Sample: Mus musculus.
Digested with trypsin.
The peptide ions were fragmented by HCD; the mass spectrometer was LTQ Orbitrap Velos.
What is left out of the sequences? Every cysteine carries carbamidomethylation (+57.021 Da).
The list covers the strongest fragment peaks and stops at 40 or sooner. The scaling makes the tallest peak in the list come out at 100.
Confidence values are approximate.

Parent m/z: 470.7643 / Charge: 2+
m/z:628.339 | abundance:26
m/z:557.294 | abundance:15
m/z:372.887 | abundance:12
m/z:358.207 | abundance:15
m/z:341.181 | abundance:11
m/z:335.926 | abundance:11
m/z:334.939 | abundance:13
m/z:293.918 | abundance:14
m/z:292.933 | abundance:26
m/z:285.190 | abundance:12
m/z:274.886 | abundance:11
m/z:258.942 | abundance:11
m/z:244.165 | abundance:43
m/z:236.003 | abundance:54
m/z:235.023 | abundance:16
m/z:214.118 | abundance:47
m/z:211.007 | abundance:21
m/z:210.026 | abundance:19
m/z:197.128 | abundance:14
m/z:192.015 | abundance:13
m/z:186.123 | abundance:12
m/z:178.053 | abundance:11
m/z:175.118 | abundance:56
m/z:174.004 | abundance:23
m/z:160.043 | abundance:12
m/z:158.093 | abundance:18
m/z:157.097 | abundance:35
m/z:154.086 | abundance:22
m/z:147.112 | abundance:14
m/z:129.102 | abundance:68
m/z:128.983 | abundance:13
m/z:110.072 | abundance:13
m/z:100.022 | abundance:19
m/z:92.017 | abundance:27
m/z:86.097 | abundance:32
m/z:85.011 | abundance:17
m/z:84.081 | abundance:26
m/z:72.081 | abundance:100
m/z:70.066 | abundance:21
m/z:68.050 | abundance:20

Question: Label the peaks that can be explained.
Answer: 147.11: y1 +K, 244.17: y2 +P, 358.21: y3 +N, 557.29: y5 +AQ, 628.34: y6 +A, 157.10: b2 +VG, 214.12: b3 +G, 341.18: y3-NH3, 129.10: a2, 186.12: a3, 70.07: imm(P), 72.08: imm(V), 84.08: imm(K-NH3)

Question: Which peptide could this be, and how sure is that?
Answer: VGGVAAQNPK
Confidence in the match: almost certain, 99%

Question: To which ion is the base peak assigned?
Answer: At m/z 72.081 the ion is imm(V), which denotes the immonium ion of valine.